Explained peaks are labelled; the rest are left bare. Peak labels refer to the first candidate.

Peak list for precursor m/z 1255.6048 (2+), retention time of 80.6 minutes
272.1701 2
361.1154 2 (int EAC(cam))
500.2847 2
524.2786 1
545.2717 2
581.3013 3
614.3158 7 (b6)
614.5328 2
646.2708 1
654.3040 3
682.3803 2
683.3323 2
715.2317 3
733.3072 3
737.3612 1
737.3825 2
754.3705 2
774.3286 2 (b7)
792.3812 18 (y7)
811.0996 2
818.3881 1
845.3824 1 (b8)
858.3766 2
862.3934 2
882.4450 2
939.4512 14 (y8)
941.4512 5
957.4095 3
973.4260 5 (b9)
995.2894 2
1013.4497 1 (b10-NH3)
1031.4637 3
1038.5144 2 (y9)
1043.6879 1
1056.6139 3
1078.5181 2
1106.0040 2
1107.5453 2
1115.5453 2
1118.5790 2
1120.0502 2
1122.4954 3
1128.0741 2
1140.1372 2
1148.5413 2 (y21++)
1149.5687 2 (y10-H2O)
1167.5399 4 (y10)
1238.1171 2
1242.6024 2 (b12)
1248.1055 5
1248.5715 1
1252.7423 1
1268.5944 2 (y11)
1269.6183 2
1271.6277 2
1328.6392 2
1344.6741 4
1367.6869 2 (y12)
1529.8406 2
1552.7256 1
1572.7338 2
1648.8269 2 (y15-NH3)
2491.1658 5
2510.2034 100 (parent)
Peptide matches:
1. LTAQEAC(cam)AQGLVTEVFPDGTFQK - 90%
Mods: carbamidomethylation on C7
Mass error: -8.3 ppm
Intensity explained: 62%
Backbone bonds with an ion: 11 of 22
From protein: Enoyl-CoA delta isomerase 2 (ECI2, A0AAA9TZC7)
Residues whose order the peaks leave open: L1-T2, A3-A6, G10-L11, P17-K23

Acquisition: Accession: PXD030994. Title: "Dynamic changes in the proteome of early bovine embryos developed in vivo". Organism: Bos taurus. The study follows proteome changes across preimplantation development of bovine embryos produced in vivo in superovulated, inseminated donor cows. Pools of embryos at successive stages (8-12 cell, morula, compact morula, blastocyst in these runs) were compared by label-free spectral counting, with pairwise comparisons between consecutive stages. Recorded for this sample: strain: Holstein (donor dams); material: pooled embryos; setting: developed in vivo; time: blastocyst. The digestion used trypsin. The spectra were recorded on timsTOF Pro.